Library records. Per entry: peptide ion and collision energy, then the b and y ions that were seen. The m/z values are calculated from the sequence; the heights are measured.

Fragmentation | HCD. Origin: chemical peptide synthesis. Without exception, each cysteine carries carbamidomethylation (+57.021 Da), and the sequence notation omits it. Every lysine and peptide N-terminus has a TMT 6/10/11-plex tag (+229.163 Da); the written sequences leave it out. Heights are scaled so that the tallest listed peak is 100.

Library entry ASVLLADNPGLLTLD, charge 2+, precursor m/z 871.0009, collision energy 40
247.129: 8% y2
301.207: 12% b1
388.239: 15% b2
487.308: 45% b3
600.392: 100% b4
713.476: 64% b5
728.419: 2% y7
784.513: 28% b6
899.540: 68% b7
1013.583: 51% b8
1167.657: 6% b10
1280.741: 2% b11

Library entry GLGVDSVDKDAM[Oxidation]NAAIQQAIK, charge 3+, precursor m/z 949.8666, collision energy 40
287.192: 38% b1
376.276: 100% y1
400.276: 25% b2
457.297: 33% b3
489.360: 40% y2
556.366: 18% b4
560.397: 38% y3
665.393: 7% b9²⁺
671.393: 75% b5
688.456: 22% y4
722.906: 56% b10²⁺
758.425: 33% b6
816.514: 19% y5
831.942: 1% b12²⁺
888.964: 3% b13²⁺
924.482: 3% b14²⁺
929.598: 10% y6
960.001: 3% b15²⁺
972.520: 35% b8
1000.635: 7% y7
1071.672: 3% y8
1185.715: 4% y9
1444.805: 4% b10
1515.842: 1% b11

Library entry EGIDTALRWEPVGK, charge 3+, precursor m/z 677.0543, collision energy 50
359.213: 36% b1
376.276: 17% y1
416.234: 47% b2
433.297: 57% y2
529.318: 30% b3
532.366: 21% y3
543.311: 6% b8²⁺
629.418: 48% y4
636.351: 1% b9²⁺
644.345: 100% b4
693.409: 3% y10²⁺
700.872: 1% b10²⁺
745.393: 47% b5
758.461: 4% y5
816.430: 36% b6
929.514: 13% b7
944.540: 3% y6

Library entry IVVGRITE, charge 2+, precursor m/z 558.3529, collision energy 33
148.060: 8% y1
249.108: 35% y2
343.254: 100% b1
362.192: 2% y3
377.760: 49% b5²⁺
434.303: 8% b6²⁺
442.323: 30% b2
484.826: 34% b7²⁺
541.391: 22% b3
575.315: 10% y5
598.413: 6% b4
674.383: 14% y6
773.452: 65% y7